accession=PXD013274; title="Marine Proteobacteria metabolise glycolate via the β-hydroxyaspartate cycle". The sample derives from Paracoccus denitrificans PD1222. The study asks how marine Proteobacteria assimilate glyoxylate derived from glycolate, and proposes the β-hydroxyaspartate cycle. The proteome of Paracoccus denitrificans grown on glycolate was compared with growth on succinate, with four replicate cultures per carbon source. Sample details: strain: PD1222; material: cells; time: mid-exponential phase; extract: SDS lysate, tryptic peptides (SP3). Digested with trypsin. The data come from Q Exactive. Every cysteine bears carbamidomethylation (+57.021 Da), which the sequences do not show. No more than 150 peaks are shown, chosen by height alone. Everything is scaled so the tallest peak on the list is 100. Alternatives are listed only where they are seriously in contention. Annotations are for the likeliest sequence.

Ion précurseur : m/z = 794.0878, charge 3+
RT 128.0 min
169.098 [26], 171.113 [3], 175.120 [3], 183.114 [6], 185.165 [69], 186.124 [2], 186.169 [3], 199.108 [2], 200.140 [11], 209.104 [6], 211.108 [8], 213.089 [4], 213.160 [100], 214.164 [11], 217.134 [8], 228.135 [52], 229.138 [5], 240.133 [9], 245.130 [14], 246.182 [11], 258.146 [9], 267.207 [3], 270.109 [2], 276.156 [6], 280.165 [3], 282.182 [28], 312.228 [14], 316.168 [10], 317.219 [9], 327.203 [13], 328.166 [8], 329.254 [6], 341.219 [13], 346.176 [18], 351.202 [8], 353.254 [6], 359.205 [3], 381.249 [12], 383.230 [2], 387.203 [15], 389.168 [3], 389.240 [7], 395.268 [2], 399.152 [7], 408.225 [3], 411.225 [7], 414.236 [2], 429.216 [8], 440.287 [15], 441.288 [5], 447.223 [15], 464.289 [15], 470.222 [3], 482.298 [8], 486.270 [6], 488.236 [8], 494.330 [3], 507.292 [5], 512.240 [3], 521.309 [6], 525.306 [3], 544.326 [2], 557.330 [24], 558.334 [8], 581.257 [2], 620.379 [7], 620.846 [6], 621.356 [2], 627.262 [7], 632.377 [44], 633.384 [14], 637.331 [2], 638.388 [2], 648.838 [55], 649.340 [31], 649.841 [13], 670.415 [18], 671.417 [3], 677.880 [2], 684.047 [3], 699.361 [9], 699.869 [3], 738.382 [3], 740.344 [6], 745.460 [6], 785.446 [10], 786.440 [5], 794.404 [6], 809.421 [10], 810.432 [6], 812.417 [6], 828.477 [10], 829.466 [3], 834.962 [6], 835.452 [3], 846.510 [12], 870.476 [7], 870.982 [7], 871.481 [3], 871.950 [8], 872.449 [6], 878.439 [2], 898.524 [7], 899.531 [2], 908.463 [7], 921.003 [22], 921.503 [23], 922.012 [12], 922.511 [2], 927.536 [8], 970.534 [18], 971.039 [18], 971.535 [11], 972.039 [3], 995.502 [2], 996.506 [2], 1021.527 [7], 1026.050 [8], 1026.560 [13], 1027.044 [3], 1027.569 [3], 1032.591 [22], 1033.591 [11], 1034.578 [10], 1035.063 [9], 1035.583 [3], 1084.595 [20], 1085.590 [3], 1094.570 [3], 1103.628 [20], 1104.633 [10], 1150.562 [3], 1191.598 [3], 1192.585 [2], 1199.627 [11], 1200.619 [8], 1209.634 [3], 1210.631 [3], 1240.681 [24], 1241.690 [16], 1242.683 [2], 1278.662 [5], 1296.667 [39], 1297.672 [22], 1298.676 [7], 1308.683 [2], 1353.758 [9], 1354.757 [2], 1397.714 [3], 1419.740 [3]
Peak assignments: y2 +EK = 276.156, y3 +L = 389.240, y5 +PA = 557.330, y6 +L = 670.415, y7 +D = 785.446, y8 +L = 898.524, y11 +DGE = 1199.627, y12^2 +P = 648.838, y13 +T = 1397.714, y13^2 = 699.361, y16^2 +TPF = 871.950, b3 +GSL = 258.146, b7 = 638.388, b11 = 1084.595, b13 +PD = 1296.667, y6-17^2 = 327.203, y15-18^2 = 812.417, b3-18 = 240.133, b5-18 = 408.225, b6-18 = 521.309, b7-18 = 620.379, b13-18 = 1278.662, int. PDG = 270.109, int. LPA = 282.182, int. TPF-18 = 328.166, int. TPF = 346.176, int. PALV = 381.249, int. LPAL = 395.268, int. PDGE = 399.152, int. PALE = 411.225, int. TPFT = 447.223, int. PALVT = 482.298, int. PDGELD = 627.262, y5 iso1 = 558.334, y12^2 iso1 = 649.340, y12^2 iso2 = 649.841, y6 iso1 = 671.417, y16^2 iso1 = 872.449, y8 iso1 = 899.531, b11 iso1 = 1085.590, b13 iso1 = 1297.672, b13 iso2 = 1298.676
Best match: GSLPALVTPFTPDGELDLPALEK (prob. 0.90)
Molecular formula: C109H174N24O35; Theoretical neutral mass: 2379.2573 Da; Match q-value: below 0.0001; Source protein: 4-hydroxy-tetrahydrodipicolinate synthase (dapA, A1AZX2); Position in protein: 4-26; Organism: Paracoccus denitrificans
Probably mixed in: VLVQVTATDVIHAWTIPAFAVK, charge 3, m/z 793.79; its peaks: b2 = 213.160, y2 = 246.182, b3 = 312.228, y3 = 317.219, b4 = 440.287, y4 = 464.289, y6 = 632.377, y7 = 745.460, y8 = 846.510, y9 = 1032.591, y10 = 1103.628, y11 = 1240.681